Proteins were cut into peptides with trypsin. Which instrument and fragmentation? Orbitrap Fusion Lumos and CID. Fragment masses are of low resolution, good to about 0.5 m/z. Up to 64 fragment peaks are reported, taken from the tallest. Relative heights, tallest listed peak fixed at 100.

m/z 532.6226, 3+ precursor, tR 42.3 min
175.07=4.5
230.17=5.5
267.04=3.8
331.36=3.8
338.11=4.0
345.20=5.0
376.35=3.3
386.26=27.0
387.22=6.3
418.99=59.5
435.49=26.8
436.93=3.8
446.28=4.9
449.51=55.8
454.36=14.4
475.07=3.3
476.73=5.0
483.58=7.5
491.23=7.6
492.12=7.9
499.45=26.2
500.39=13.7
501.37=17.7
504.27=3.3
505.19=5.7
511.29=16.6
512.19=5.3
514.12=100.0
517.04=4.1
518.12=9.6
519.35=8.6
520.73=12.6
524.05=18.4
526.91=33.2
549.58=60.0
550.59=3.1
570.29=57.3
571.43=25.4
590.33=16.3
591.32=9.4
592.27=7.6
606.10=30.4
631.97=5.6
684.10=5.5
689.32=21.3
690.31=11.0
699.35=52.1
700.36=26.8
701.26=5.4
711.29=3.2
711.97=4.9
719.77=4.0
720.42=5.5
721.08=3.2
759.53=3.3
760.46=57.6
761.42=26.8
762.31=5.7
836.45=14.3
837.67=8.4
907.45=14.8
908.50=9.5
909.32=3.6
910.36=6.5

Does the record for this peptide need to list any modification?
Yes, it carries a TMT 6/10/11-plex tag on the N-terminus and carbamidomethylation on C2.

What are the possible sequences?
[+229.1629]-TC[+57.0215]VVAHEALPNR
Estimated probability: 99%

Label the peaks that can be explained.
y1 at 175.07; b1 at 331.36; y3 at 386.26; y3 isotope at 387.22; y7++ at 418.99; b6++ at 449.51; y8++ at 454.36; b2 at 491.23; y4 at 499.45; b7++ at 514.12; p-H2O+++ at 526.91; b8++ at 549.58; y5 at 570.29; y5 isotope at 571.43; b3 at 590.33; b9++ at 606.10; b4 at 689.32; b4 isotope at 690.31; y6 at 699.35; y6 isotope at 700.36; b11++ at 711.29; b5 at 760.46; b5 isotope at 761.42; y7 at 836.45; y8 at 907.45; y8 isotope at 908.50